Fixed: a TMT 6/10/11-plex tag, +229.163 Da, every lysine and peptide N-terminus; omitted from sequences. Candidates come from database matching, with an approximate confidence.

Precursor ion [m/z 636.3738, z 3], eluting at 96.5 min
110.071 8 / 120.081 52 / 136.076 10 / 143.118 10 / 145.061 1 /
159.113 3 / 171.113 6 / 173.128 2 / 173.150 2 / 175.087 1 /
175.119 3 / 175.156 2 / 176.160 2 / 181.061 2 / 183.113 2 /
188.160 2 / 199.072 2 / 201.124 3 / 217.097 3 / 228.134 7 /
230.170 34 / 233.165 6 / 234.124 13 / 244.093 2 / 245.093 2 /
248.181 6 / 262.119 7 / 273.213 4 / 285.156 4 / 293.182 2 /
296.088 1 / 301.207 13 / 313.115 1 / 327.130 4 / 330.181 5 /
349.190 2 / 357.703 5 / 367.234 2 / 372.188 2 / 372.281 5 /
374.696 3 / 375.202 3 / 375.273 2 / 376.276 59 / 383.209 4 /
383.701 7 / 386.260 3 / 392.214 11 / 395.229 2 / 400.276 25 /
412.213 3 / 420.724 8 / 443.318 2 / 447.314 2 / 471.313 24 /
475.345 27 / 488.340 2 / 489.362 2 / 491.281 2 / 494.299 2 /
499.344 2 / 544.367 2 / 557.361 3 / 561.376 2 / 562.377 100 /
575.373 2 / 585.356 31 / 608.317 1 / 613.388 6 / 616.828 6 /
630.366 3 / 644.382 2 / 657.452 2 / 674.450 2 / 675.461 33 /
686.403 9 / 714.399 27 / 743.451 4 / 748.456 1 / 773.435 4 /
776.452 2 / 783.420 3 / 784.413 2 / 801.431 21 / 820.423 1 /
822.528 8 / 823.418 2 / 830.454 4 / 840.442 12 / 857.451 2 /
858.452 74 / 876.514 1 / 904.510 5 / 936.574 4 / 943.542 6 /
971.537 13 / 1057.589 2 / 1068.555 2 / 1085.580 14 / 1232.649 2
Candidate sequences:
#1 AVANESGLNFISVK [confident, 99%]
Mass error: +3.5 ppm
Share of listed intensity explained: 80%
Cleavages seen: 13 of 13
Order not fixed by the main ion series: none
Fragment annotation:
m/z 120.081: imm. F
m/z 143.118: internal-VA-CO
m/z 145.061: internal-SG
m/z 171.113: internal-VA
m/z 173.128: internal-IS-CO
m/z 183.113: internal-IS-H2O
m/z 201.124: internal-IS
m/z 228.134: internal-LN
m/z 230.170: cleaved tag
m/z 234.124: internal-NF-CO
m/z 244.093: internal-NE
m/z 262.119: internal-NF
m/z 273.213: a1
m/z 285.156: internal-VAN
m/z 301.207: b1
m/z 372.188: internal-SGLN
m/z 372.281: a2
m/z 375.202: internal-LNF
m/z 376.276: y1
m/z 400.276: b2
m/z 443.318: a3
m/z 471.313: b3
m/z 475.345: y2
m/z 544.367: y3-H2O
m/z 557.361: a4
m/z 562.377: y3
m/z 585.356: b4
m/z 630.366: precursor-H2O 3+
m/z 657.452: y4-H2O
m/z 675.461: y4
m/z 686.403: a5
m/z 714.399: b5
m/z 773.435: a6
m/z 783.420: b6-H2O
m/z 801.431: b6
m/z 822.528: y5
m/z 830.454: a7
m/z 840.442: b7-H2O
m/z 858.452: b7
m/z 936.574: y6
m/z 943.542: a8
m/z 971.537: b8
m/z 1057.589: a9
m/z 1068.555: b9-NH3
m/z 1085.580: b9
m/z 1232.649: b10

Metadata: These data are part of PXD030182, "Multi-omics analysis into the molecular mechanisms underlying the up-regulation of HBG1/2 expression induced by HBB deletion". The material is from Homo sapiens. Protease: trypsin. The measurements used LTQ Orbitrap as the mass spectrometer and HCD for fragmentation.